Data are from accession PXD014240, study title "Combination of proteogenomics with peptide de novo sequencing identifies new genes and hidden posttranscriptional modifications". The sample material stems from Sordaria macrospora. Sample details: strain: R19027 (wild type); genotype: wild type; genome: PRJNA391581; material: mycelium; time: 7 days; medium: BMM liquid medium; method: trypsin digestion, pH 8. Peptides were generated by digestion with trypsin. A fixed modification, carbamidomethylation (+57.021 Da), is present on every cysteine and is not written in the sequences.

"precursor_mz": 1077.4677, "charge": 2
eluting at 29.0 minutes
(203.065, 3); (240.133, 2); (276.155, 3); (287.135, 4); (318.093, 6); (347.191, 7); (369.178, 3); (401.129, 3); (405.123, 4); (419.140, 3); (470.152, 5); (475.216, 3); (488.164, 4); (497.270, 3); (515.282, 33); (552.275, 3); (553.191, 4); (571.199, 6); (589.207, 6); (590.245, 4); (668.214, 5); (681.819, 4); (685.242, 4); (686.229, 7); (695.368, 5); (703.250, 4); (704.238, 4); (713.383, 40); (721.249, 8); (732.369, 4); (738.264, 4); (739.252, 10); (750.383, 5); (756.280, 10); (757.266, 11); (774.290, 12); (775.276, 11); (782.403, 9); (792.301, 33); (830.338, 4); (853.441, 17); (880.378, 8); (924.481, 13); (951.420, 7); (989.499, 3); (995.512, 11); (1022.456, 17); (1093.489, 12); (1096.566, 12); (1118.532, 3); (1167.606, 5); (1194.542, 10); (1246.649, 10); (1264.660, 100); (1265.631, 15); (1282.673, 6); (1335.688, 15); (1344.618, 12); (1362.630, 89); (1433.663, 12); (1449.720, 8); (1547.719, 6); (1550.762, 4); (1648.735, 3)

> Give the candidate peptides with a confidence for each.
SDDSTTNAPATAAAS(+79.97)PTPAAEK
Estimated probability: 0.98

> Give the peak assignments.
[(276.155, "y2"), (347.191, "y3"), (515.282, "y5"), (713.383, "y7"), (880.378, "y8"), (951.420, "y9"), (1022.456, "y10"), (1093.489, "y11"), (1194.542, "y12"), (1362.630, "y14"), (681.819, "y14++"), (1433.663, "y15"), (1547.719, "y16"), (1648.735, "y17"), (203.065, "b2"), (318.093, "b3"), (405.123, "b4"), (792.301, "b8"), (497.270, "y5-H2O"), (695.368, "y7-H2O"), (782.403, "y8-H3PO4"), (853.441, "y9-H3PO4"), (924.481, "y10-H3PO4"), (995.512, "y11-H3PO4"), (1096.566, "y12-H3PO4"), (1167.606, "y13-H3PO4"), (1264.660, "y14-H3PO4"), (1344.618, "y14-H2O"), (1335.688, "y15-H3PO4"), (1449.720, "y16-H3PO4"), (1550.762, "y17-H3PO4"), (488.164, "b5-H2O"), (589.207, "b6-H2O"), (703.250, "b7-H2O"), (704.238, "b7-NH3"), (774.290, "b8-H2O"), (775.276, "b8-NH3"), (240.133, "internal APA"), (287.135, "internal TNA"), (369.178, "internal PAAE"), (419.140, "internal DDST")]

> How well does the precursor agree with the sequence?
The theoretical m/z is 1077.4654, which gives an error of +2.2 ppm.

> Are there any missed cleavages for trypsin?
None were missed.

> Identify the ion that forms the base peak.
m/z 1264.660 represents y14-H3PO4, namely the last 14 residues (PATAAASPTPAAEK), charge 1+ after loss of phosphoric acid.